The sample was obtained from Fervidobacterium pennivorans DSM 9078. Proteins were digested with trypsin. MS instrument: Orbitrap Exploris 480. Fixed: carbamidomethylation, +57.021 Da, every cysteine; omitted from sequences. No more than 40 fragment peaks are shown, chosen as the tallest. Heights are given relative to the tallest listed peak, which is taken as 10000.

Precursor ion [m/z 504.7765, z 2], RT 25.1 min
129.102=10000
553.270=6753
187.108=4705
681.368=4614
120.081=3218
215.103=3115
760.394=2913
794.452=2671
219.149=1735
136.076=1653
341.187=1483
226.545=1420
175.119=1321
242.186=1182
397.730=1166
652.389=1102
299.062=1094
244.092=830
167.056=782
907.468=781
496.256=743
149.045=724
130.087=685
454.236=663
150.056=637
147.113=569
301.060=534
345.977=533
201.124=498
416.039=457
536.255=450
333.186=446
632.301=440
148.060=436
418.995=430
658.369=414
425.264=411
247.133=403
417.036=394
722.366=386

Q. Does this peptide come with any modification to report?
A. None to report.

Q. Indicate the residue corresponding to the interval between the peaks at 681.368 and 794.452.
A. Gap 113.084: leucine or isoleucine (L/I), residue mass 113.084.

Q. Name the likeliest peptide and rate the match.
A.
  DVLKGYGTR, 99%

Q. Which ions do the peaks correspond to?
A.
immonium Y 136.076
y1+ 175.119
a2+ 187.108
b2+ 215.103
int. LK 242.186
y3+ 333.186
y6++ 341.187
y7++ 397.730
y4+ 496.256
y5+ 553.270
y6+ 681.368
y7+ 794.452

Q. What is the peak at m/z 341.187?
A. The signal at m/z 341.187 is annotated y6++: the last 6 residues (KGYGTR), charge 2+.

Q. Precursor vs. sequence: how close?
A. The theoretical value, m/z 504.7773, yields a relative error of -1.5 ppm.

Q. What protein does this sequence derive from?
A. ABC-type dipeptide transport system, periplasmic component (Ferpe_2007, H9UEW1), residues 389 to 397.

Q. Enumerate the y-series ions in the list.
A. y1, y3, y4, y5, y6 and y7.